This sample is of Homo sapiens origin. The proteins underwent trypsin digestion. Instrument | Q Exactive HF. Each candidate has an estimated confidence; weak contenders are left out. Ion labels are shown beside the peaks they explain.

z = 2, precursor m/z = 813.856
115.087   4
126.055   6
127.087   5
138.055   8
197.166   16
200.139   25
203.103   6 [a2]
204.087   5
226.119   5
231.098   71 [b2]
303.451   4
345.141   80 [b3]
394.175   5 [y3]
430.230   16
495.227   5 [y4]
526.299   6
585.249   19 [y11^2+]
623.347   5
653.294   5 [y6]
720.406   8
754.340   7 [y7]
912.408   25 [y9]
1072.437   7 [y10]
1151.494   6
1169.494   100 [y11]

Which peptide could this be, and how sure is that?
1. TENIPC(+57.02)GTTGTTC(+57.02)SK, probability 0.99